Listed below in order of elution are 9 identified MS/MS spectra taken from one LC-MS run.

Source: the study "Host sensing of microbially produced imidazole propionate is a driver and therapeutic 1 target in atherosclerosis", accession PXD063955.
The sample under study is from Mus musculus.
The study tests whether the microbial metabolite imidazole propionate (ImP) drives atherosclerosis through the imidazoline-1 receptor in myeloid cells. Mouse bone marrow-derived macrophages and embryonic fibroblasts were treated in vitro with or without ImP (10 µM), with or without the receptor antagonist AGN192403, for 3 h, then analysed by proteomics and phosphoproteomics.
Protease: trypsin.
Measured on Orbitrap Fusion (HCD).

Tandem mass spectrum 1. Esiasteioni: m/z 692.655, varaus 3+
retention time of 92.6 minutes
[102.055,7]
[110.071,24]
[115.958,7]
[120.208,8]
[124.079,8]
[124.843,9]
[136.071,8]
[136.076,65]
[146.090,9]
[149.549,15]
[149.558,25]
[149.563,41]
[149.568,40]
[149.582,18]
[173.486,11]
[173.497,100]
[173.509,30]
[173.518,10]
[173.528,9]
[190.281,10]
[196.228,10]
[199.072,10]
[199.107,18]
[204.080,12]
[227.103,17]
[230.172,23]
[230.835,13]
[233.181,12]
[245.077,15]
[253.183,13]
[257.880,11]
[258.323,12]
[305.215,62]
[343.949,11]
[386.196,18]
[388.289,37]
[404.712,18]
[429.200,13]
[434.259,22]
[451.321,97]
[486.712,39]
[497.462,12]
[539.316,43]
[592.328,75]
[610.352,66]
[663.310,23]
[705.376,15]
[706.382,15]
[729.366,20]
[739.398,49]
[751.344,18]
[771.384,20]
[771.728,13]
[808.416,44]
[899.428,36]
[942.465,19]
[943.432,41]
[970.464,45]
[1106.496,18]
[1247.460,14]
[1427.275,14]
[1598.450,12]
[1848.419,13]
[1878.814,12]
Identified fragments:
* 451.321 = y1 +K[TMTpro]
* 771.384 = y3 +C[Carbamidomethyl]C[Carbamidomethyl]
* 386.196 = y3^2
* 943.432 = y5 +GD
* 1106.496 = y6 +Y
* 539.316 = b2 +[TMTpro]-SF
* 610.352 = b3 +A
* 739.398 = b4 +E
* 899.428 = b5 +C[Carbamidomethyl]
* 970.464 = b6 +A
* 942.465 = a6
* 102.055 = imm. E
* 136.076 = imm. Y
* 305.215 = intact tag
Possible peptides:
#1 [TMTpro]-SFAEC[Carbamidomethyl]AYGDC[Carbamidomethyl]C[Carbamidomethyl]K[TMTpro] (99%)
PTMs: a TMTpro tag on the N-terminus, carbamidomethylation on C5, carbamidomethylation on C10, carbamidomethylation on C11 and a TMTpro tag on K12; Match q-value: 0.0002

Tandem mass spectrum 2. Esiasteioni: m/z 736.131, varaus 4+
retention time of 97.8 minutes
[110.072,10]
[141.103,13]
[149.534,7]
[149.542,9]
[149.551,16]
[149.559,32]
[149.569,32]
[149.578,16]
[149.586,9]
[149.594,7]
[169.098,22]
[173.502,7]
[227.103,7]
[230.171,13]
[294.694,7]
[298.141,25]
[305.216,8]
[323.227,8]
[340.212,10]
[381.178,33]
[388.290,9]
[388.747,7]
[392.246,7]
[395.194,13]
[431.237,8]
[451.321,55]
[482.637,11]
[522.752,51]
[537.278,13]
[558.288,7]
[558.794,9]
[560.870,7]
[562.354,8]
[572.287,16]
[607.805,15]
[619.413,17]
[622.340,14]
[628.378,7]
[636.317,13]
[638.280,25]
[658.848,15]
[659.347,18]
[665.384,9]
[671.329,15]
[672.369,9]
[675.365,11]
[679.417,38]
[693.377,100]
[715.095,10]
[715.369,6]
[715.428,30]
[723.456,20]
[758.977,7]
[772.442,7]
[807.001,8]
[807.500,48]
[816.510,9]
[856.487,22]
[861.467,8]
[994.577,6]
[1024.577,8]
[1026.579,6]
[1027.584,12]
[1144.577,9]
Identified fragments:
* 451.321 = y1 +K[TMTpro]
* 679.417 = y3 +PM
* 340.212 = y3^2
* 658.848 = y9^2
* 392.246 = b1 +[TMTpro]-S
* 628.378 = b3 +HV
* 522.752 = b7^2
* 572.287 = b8^2 +V
* 607.805 = b9^2 +A
* 636.317 = b10^2 +G
* 298.141 = internal-PAE
* 395.194 = internal-PPAE
* 638.280 = internal-PPAEQD
* 110.072 = imm. H
* 305.216 = intact tag
* 659.347 = y9^2 M+1
Possible peptides:
#1 [TMTpro]-SHVEDGDVAGSPAVPPAEQDPMK[TMTpro] (90%)
PTMs: a TMTpro tag on the N-terminus and a TMTpro tag on K23; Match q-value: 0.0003

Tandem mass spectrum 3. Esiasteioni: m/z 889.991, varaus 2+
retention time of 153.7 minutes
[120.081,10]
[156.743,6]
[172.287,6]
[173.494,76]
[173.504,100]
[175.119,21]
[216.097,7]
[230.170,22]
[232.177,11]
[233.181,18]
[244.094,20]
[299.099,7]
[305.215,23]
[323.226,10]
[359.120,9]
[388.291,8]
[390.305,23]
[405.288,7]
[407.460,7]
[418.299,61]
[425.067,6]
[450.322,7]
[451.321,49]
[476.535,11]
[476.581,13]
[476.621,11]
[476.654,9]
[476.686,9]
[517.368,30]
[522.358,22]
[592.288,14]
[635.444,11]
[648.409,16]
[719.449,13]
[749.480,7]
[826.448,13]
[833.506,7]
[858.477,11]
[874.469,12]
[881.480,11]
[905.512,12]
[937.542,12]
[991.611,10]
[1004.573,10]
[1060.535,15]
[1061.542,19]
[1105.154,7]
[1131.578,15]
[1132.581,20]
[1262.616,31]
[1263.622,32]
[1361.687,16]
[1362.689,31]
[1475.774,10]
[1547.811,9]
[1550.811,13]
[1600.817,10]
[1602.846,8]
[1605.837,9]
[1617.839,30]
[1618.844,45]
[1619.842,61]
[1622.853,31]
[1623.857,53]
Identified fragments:
* 175.119 = y1 +R
* 874.469 = y8
* 1060.535 = y10 +GE
* 1131.578 = y11 +A
* 1262.616 = y12 +M
* 1361.687 = y13 +V
* 418.299 = b1 +[TMTpro]-L
* 517.368 = b2 +V
* 648.409 = b3 +M
* 719.449 = b4 +A
* 905.512 = b6 +GE
* 1004.573 = b7 +V
* 390.305 = a1
* 881.480 = prec-NH3^2
* 305.215 = intact tag
* 1061.542 = y10 M+1
* 1132.581 = y11 M+1
* 1263.622 = y12 M+1
Possible peptides:
#1 [TMTpro]-LVMAGEVTNSLGQR (99%)
PTMs: a TMTpro tag on the N-terminus; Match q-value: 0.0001

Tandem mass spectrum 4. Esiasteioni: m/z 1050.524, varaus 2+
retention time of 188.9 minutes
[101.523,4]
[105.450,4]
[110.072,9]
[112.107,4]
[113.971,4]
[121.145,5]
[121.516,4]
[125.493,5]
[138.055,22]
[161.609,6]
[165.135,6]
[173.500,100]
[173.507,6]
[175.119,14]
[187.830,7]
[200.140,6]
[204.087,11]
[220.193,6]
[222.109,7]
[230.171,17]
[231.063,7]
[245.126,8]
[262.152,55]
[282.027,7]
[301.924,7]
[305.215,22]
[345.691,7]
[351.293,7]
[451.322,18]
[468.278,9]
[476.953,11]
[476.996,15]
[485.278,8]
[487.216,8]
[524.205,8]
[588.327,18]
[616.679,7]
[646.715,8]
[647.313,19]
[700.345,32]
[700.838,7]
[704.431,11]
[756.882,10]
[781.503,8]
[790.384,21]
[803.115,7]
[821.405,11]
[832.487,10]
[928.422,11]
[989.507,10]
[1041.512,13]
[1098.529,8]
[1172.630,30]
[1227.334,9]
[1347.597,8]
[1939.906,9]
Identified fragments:
* 175.119 = y1 +R
* 262.152 = y2 +S
* 647.313 = y7
* 1172.630 = y12
* 468.278 = b1 +[TMTpro]-Y
* 928.422 = b5
* 1041.512 = b6 +L
* 1098.529 = b7 +G
* 245.126 = y2-NH3
* 305.215 = intact tag
Possible peptides:
#1 [TMTpro]-YEESDLGLLEGGVGDSR (90%)
PTMs: a TMTpro tag on the N-terminus; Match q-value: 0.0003

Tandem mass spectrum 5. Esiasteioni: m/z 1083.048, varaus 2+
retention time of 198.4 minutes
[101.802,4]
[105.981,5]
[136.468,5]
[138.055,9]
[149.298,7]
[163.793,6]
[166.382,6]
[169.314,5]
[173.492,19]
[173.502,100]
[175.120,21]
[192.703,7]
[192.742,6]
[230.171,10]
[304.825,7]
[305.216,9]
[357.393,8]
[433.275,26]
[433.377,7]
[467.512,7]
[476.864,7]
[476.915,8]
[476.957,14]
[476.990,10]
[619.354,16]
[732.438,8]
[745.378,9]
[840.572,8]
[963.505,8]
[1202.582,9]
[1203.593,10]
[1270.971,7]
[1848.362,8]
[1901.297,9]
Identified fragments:
* 175.120 = y1 +R
* 745.378 = y7
* 1202.582 = y11
* 433.275 = b1 +[TMTpro]-Q
* 619.354 = b2 +W
* 732.438 = b3 +L
* 963.505 = b5 +C[Carbamidomethyl]A
* 305.216 = intact tag
* 1203.593 = y11 M+1
Possible peptides:
#1 [TMTpro]-QWLC[Carbamidomethyl]APLC[Carbamidomethyl]SPSAISDR (90%)
PTMs: a TMTpro tag on the N-terminus, carbamidomethylation on C4 and carbamidomethylation on C8; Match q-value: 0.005

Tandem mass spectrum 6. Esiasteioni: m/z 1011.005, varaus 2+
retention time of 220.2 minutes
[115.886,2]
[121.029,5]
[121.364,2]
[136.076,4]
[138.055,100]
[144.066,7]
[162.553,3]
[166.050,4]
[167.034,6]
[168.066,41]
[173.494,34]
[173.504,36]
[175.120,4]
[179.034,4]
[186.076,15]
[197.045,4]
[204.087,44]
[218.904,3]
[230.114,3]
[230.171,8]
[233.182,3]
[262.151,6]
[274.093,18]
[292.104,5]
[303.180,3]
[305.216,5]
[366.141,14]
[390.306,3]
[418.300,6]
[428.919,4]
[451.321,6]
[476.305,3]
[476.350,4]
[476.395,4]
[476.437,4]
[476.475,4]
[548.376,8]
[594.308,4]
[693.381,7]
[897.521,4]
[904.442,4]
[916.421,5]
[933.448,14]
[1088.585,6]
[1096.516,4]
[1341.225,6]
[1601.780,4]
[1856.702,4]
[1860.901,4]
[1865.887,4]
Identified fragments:
* 175.120 = y1 +R
* 303.180 = y2 +Q
* 933.448 = y8
* 1096.516 = y9 +Y
* 418.300 = b1 +[TMTpro]-L
* 1088.585 = b6
* 916.421 = y8-NH3
* 390.306 = a1
* 136.076 = imm. Y
* 305.216 = intact tag
Possible peptides:
#1 [TMTpro]-LSLC[Carbamidomethyl]FYPPGYSEQR (90%)
PTMs: a TMTpro tag on the N-terminus and carbamidomethylation on C4; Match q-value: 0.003

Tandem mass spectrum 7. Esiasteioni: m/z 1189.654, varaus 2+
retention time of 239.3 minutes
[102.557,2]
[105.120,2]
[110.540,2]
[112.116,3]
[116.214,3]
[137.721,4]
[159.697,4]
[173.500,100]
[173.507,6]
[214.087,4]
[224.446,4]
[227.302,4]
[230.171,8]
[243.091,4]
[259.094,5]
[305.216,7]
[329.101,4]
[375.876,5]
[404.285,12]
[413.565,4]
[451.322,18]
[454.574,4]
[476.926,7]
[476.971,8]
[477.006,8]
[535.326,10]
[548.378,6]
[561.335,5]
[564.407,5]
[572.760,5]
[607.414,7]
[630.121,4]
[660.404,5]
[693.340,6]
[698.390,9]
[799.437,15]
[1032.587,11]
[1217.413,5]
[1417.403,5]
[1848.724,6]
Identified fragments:
* 451.322 = y1 +K[TMTpro]
* 607.414 = y3 +GV
* 404.285 = b1 +[TMTpro]-V
* 535.326 = b2 +M
* 698.390 = b3 +Y
* 799.437 = b4 +T
* 305.216 = intact tag
Possible peptides:
#1 [TMTpro]-VMYTPM[Oxidation]APGNYLIGVK[TMTpro] (90%)
PTMs: a TMTpro tag on the N-terminus, oxidation on M6 and a TMTpro tag on K16; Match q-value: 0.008

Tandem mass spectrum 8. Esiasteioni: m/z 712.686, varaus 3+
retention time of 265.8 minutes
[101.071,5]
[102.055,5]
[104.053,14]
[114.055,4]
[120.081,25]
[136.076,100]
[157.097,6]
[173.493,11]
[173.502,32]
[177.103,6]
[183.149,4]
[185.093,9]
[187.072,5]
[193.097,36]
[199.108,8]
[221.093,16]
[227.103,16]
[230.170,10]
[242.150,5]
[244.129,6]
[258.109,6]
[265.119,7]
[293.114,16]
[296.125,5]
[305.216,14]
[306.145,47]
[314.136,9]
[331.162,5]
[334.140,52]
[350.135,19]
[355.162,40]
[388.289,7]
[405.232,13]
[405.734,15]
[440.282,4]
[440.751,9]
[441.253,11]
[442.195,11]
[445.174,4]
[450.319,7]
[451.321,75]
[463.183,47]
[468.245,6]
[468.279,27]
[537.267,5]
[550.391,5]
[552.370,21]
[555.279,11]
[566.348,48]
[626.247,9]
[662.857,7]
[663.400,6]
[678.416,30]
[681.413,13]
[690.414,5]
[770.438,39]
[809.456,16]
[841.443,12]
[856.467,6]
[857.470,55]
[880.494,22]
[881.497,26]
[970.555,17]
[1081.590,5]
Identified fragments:
* 451.321 = y1 +K[TMTpro]
* 566.348 = y2 +D
* 770.438 = y4 +GF
* 857.470 = y5 +S
* 970.555 = y6 +L
* 662.857 = y9^2 +PEQ
* 114.055 = b1 +[Acetyl]-A
* 334.140 = b3 +GY
* 463.183 = b4 +E
* 626.247 = b5 +Y
* 1081.590 = y7-NH3
* 445.174 = b4-H2O
* 306.145 = a3
* 157.097 = internal-SP-CO
* 185.093 = internal-SP
* 193.097 = internal-GY-CO
* 199.108 = internal-PE-CO
* 221.093 = internal-GY
* 227.103 = internal-PE
* 242.150 = internal-QL
* 258.109 = internal-EQ
* 265.119 = internal-YE-CO
* 293.114 = internal-YE
* 296.125 = internal-SPE-H2O
* 314.136 = internal-SPE
* 350.135 = internal-GYE
* 355.162 = internal-PEQ
* 442.195 = internal-SPEQ
* 468.245 = internal-PEQL
* 555.279 = internal-PEQLS
* 101.071 = imm. Q
* 102.055 = imm. E
* 120.081 = imm. F
* 136.076 = imm. Y
* 305.216 = intact tag
Possible peptides:
#1 [Acetyl]-AGYEYVSPEQLSGFDK[TMTpro] (99%)
PTMs: acetylation on the N-terminus and a TMTpro tag on K16; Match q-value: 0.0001

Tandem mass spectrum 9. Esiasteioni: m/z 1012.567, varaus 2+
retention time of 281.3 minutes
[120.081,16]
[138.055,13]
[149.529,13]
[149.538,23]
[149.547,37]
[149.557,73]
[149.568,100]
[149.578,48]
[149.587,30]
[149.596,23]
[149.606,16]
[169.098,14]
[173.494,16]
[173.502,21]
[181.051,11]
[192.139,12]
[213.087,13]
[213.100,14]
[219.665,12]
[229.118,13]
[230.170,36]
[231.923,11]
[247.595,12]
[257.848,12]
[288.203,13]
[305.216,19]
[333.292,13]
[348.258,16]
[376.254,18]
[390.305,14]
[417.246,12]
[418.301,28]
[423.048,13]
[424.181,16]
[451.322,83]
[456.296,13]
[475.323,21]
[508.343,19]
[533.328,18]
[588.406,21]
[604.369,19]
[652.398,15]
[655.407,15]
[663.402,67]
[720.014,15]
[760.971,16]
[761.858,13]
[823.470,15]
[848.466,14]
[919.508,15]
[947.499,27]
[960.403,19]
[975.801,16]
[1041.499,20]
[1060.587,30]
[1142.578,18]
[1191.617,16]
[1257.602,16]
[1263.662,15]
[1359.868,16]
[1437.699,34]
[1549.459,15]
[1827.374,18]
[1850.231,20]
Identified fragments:
* 451.322 = y1 +K[TMTpro]
* 663.402 = y3 +PD
* 418.301 = b1 +[TMTpro]-L
* 533.328 = b2 +D
* 604.369 = b3 +A
* 947.499 = b6 +VED
* 1060.587 = b7 +L
* 1191.617 = b8 +M
* 390.305 = a1
* 919.508 = a6
* 305.216 = intact tag
Possible peptides:
#1 [TMTpro]-LDAVEDLMAVPDK[TMTpro] (99%)
PTMs: a TMTpro tag on the N-terminus and a TMTpro tag on K13; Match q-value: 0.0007